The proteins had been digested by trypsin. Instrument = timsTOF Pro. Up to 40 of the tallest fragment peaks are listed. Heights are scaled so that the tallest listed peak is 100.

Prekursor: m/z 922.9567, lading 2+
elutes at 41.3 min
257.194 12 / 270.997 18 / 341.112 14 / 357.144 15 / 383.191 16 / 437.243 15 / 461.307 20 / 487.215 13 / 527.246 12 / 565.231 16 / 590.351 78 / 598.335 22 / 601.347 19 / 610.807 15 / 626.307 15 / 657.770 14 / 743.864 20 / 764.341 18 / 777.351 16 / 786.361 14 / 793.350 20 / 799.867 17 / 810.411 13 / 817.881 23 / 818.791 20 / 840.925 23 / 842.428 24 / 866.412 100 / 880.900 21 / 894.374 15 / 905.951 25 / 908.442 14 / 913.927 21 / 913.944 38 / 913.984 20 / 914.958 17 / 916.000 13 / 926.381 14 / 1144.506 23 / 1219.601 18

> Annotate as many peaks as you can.
y4 461.31, y5 590.35, y7 842.43, y10 1219.60, y15++ 817.88, y16++ 866.41, b4 383.19, b6 527.25, b7 626.31, precursor-H2O++ 913.94

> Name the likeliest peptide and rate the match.
LPGDSGVEFTHDESVKK [0.99]

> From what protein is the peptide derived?
F-box only protein 2 (FBXO2, Q9UK22), residues 151 to 167.

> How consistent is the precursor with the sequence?
The computed m/z is 922.9549; the error is therefore +2.0 ppm.

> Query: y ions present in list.
y4, y5, y7, y10, y15 and y16.

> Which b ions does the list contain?
b4, b6 and b7.